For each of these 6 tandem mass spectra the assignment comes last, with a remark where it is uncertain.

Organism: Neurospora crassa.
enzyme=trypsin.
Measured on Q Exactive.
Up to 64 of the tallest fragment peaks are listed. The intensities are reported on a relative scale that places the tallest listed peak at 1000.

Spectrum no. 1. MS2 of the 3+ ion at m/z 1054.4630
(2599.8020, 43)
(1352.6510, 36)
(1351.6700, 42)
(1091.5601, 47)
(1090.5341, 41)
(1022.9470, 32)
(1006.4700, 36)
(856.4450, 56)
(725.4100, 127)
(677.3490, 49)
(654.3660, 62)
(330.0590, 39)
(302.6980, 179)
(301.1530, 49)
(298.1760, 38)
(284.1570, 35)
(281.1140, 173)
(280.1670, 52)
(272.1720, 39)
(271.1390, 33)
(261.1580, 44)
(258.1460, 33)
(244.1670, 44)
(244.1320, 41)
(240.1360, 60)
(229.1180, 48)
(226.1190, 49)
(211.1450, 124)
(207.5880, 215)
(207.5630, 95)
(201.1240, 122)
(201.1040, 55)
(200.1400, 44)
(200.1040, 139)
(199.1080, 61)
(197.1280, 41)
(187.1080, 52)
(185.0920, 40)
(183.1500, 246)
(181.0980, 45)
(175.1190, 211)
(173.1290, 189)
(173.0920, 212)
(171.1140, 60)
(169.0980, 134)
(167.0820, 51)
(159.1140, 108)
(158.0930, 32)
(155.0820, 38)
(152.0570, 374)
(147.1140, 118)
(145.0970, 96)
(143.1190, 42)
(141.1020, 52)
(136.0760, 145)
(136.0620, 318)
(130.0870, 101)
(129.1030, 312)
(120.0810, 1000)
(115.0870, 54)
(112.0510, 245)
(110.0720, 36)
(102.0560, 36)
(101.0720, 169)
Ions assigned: 175.1190 is y1 +R | 654.3660 is y6 | 725.4100 is y7 +A | 856.4450 is y8 +M | 1090.5341 is y10 +SF | 173.0920 is b2 +TA | 244.1320 is b3 +A | 1352.6510 is b13 | 158.0930 is y1-NH3 | 240.1360 is y4-NH3^2+ | 155.0820 is b2-H2O | 226.1190 is b3-H2O | 145.0970 is a2 | 271.1390 is int. AAQ | 101.0720 is Q immonium | 110.0720 is H immonium | 120.0810 is F immonium
Candidate: TAAQFSVSPSTFQS[Phospho]PIS[Phospho]SSSFMASALAHR with an M+1 precursor - outside chance or TAAQFSVSPSTFQS[Phospho]PISSS[Phospho]SFMASALAHR with an M+1 precursor - outside chance or TAAQFSVSPSTFQS[Phospho]PISS[Phospho]SSFMASALAHR with an M+1 precursor - outside chance or TAAQFSVS[Phospho]PSTFQS[Phospho]PISSSSFMASALAHR with an M+1 precursor - outside chance
Localization is not certain.
Precursor neutral mass: 3160.367 Da (M+1 peak)

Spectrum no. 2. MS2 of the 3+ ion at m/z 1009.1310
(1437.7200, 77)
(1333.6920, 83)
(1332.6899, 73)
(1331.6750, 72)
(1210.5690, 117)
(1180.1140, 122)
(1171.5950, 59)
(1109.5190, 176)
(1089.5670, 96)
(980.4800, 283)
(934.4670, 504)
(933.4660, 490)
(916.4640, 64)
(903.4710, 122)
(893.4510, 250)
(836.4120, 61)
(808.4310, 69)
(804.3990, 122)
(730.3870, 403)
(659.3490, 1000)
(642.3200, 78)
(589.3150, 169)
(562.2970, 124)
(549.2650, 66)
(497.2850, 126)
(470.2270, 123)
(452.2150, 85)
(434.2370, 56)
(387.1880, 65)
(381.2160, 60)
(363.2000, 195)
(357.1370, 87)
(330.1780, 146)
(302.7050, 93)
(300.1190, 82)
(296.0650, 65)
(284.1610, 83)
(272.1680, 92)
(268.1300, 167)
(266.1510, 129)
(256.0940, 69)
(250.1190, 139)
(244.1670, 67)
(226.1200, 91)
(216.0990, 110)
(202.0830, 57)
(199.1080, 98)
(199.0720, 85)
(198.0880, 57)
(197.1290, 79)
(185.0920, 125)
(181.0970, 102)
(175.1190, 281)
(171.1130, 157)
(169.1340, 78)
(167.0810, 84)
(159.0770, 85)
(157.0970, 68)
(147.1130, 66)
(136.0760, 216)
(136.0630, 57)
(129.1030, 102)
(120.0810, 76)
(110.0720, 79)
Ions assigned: 175.1190 is y1 +R | 434.2370 is y4 +GTT | 562.2970 is y6 +GA | 659.3490 is y7 +P | 330.1780 is y7^2+ | 730.3870 is y8 +A | 893.4510 is y9 +Y | 980.4800 is y10 +S | 1109.5190 is y11 +E | 1210.5690 is y12 +T | 171.1130 is b2 +LG | 387.1880 is b4 +TD | 642.3200 is y7-NH3 | 1180.1140 is y23-H3PO4^2+ | 470.2270 is b5-H3PO4 | 244.1670 is a3 | 159.0770 is int. GT | 169.1340 is int. PV-CO | 197.1290 is int. PV | 226.1200 is int. APG | 266.1510 is int. PVS-H2O | 284.1610 is int. PVS | 136.0760 is Y immonium
Candidate: LGTDT[Phospho]PPVRPVSAYS[Phospho]LTESYAPGAGTTR with an M+1 precursor - uncertain or LGTDT[Phospho]PPVRPVS[Phospho]AYSLTESYAPGAGTTR with an M+1 precursor - outside chance
Localization is not certain.
Species: Neurospora crassa
Precursor neutral mass: 3024.371 Da (M+1 peak)

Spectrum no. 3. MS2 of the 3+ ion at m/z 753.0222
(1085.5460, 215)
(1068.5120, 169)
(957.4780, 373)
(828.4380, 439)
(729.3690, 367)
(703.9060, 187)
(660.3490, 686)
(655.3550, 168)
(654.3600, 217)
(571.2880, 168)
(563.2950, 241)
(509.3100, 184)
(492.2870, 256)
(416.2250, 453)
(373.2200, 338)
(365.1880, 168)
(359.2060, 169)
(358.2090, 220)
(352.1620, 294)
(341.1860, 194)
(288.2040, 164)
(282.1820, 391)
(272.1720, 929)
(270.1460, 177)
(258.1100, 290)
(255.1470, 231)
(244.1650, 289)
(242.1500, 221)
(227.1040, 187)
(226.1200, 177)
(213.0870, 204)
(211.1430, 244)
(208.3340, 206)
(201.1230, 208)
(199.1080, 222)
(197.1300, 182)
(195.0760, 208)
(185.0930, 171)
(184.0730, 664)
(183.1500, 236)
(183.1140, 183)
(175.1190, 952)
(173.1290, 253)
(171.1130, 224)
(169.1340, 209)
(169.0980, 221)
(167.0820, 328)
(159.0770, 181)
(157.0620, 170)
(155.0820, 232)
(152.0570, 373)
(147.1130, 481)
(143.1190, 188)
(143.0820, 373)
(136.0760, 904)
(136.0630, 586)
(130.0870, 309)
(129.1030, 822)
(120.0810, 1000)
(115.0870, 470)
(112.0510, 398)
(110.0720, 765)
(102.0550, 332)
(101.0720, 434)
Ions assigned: 175.1190 is y1 +R | 272.1720 is y2 +P | 359.2060 is y3 +S | 416.2250 is y4 +G | 563.2950 is y5 +F | 660.3490 is y6 +P | 143.0820 is b2 +AA | 255.1470 is y2-NH3 | 729.3690 is y7-H3PO4 | 365.1880 is y7-H3PO4^2+ | 828.4380 is y8-H3PO4 | 957.4780 is y9-H3PO4 | 1085.5460 is y10-H3PO4 | 115.0870 is a2 | 101.0720 is Q immonium | 102.0550 is E immonium | 120.0810 is F immonium
Candidate: AAGGSTSVLETVQEVS[Phospho]PFGSPR with an M+1 precursor - probable
Modified residues: phosphorylation on S16
Backbone bonds with an ion: 7 of 21
Species: Neurospora crassa
Precursor neutral mass: 2256.045 Da (M+1 peak)
Order not shown by the fragments: G3-S16

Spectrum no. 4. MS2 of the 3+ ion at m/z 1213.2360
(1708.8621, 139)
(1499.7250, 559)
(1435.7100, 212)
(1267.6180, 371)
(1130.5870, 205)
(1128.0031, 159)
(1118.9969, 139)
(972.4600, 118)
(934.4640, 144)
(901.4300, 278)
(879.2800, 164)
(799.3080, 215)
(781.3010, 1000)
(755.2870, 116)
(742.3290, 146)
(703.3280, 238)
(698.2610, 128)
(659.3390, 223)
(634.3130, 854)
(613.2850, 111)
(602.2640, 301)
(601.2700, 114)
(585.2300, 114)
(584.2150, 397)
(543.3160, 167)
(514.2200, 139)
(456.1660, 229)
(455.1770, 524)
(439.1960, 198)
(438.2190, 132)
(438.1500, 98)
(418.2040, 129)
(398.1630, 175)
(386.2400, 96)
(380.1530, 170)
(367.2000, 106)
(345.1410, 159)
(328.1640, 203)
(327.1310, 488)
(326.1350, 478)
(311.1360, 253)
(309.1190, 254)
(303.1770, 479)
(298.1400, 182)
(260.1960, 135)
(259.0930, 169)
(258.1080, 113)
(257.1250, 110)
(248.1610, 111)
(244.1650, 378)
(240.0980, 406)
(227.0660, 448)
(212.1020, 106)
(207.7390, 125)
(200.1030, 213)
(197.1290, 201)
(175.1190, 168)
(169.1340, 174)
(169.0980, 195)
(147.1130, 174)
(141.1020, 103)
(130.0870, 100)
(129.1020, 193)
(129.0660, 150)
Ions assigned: 147.1130 is y1 +K | 248.1610 is y2 +T | 703.3280 is y6 | 901.4300 is y8 +PT | 972.4600 is y9 +A | 1267.6180 is y12 +PPT | 634.3130 is y12^2+ | 1435.7100 is y14 +PA | 129.1020 is y1-H2O | 130.0870 is y1-NH3
Candidate: SLGDASAPATS[Phospho]PTPDSGSPVIAAAPAPPTAPTPNDETK with an M+1 precursor - outside chance or SLGDAS[Phospho]APATSPTPDSGSPVIAAAPAPPTAPTPNDETK with an M+1 precursor - outside chance or SLGDASAPATSPT[Phospho]PDSGSPVIAAAPAPPTAPTPNDETK with an M+1 precursor - outside chance
Localization is not certain.
Precursor neutral mass: 3636.686 Da (M+1 peak)

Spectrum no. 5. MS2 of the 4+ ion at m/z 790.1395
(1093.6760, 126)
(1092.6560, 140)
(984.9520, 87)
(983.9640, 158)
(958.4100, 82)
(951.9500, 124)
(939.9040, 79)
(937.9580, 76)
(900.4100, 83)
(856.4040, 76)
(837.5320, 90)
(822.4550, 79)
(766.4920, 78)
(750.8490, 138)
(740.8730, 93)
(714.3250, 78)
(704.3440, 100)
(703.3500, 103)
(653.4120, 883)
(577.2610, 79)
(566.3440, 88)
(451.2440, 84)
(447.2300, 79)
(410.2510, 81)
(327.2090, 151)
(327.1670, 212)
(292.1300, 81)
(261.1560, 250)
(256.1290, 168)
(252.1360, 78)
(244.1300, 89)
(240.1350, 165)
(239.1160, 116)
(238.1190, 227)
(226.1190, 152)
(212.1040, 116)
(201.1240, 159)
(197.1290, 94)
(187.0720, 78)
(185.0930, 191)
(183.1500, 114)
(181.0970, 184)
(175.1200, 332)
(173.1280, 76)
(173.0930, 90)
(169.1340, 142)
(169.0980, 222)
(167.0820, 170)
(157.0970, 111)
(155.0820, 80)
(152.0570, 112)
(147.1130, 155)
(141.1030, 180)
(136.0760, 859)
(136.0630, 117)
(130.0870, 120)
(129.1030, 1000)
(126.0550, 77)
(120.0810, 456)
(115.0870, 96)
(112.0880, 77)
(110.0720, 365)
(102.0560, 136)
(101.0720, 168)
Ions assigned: 147.1130 is y1 +K | 653.4120 is y6 | 327.2090 is y6^2+ | 766.4920 is y7 +L | 837.5320 is y8 +A | 1092.6560 is y11 +PSA | 129.1030 is y1-H2O | 130.0870 is y1-NH3 | 750.8490 is b14-H3PO4^2+ | 856.4040 is b16-H3PO4^2+ | 939.9040 is b17-H2O^2+ | 983.9640 is b19-H3PO4^2+ | 102.0560 is E immonium | 112.0880 is R-NH3 immonium
Candidate: NS[Phospho]M[Oxidation]RPATESREGSVPNSPAPSAALPVGRPK with an M+1 precursor - outside chance or NSM[Oxidation]RPAT[Phospho]ESREGSVPNSPAPSAALPVGRPK with an M+1 precursor - outside chance or NSM[Oxidation]RPATES[Phospho]REGSVPNSPAPSAALPVGRPK with an M+1 precursor - outside chance or NSM[Oxidation]RPATESREGS[Phospho]VPNSPAPSAALPVGRPK with an M+1 precursor - outside chance
Localization is not certain.
Precursor neutral mass: 3156.529 Da (M+1 peak)

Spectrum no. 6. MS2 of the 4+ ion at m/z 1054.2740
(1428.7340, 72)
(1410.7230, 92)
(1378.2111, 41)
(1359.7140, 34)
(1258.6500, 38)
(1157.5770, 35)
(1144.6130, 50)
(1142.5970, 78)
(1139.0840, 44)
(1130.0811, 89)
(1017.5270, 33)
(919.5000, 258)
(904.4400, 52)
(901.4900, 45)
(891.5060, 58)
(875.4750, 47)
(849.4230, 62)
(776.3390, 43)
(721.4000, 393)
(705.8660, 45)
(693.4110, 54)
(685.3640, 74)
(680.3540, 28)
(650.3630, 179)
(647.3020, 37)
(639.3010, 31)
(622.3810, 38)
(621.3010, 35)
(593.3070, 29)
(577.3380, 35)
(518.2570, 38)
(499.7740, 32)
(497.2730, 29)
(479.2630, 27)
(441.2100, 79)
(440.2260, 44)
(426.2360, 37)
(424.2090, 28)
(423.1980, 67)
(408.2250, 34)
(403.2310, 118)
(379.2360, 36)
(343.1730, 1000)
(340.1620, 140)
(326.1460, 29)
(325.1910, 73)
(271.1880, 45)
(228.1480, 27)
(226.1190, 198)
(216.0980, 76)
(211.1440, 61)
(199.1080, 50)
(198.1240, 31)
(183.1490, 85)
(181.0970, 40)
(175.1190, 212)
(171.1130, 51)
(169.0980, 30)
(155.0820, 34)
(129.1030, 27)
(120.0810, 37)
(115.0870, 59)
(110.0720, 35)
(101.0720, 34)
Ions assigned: 175.1190 is y1 +R | 403.2310 is y3 +LD | 518.2570 is y4 +D | 647.3020 is y5 +E | 776.3390 is y6 +E | 904.4400 is y7 +K | 1017.5270 is y8 +I | 228.1480 is b2 +RA | 343.1730 is b3 +D | 440.2260 is b4 +P | 650.3630 is b6 +PI | 721.4000 is b7 +A | 919.5000 is b9 +PT | 1144.6130 is b11 +PQ | 1258.6500 is b12 +N | 1359.7140 is b13 +T | 680.3540 is b13^2+ | 1157.5770 is y10-H3PO4 | 1410.7230 is y13-H3PO4 | 705.8660 is y13-H3PO4^2+ | 1130.0811 is y21-H3PO4^2+ | 1378.2111 is y26-H3PO4^2+ | 1428.7340 is y27-H3PO4^2+ | 326.1460 is b3-NH3 | 423.1980 is b4-NH3 | 901.4900 is b9-H2O | 499.7740 is b10-H2O^2+ | 891.5060 is a9 | 155.0820 is int. PG | 169.0980 is int. AP | 171.1130 is int. VA | 181.0970 is int. PT-H2O | 183.1490 is int. PI-CO | 198.1240 is int. PQ-CO | 199.1080 is int. PT | 211.1440 is int. PI | 216.0980 is int. NT | 226.1190 is int. PQ | 340.1620 is int. PQN | 379.2360 is int. PPIA | 426.2360 is int. NTPL | 441.2100 is int. TPQN | 497.2730 is int. PLNTA | 577.3380 is int. PPIAPT | 593.3070 is int. PISSHA | 101.0720 is Q immonium | 110.0720 is H immonium
Candidate: RADPPIAPTPQNTPLNTAPISSHAQQPGVAS[Phospho]IKEEDLDR with an M+2 precursor - probable
Modified residues: phosphorylation on S31
Backbone bonds with an ion: 16 of 38
Species: Neurospora crassa
Precursor neutral mass: 4213.067 Da (M+2 peak)
Order not shown by the fragments: R1-A2, P5-I6, P8-T9, P10-Q11, P14-S31, L37-D38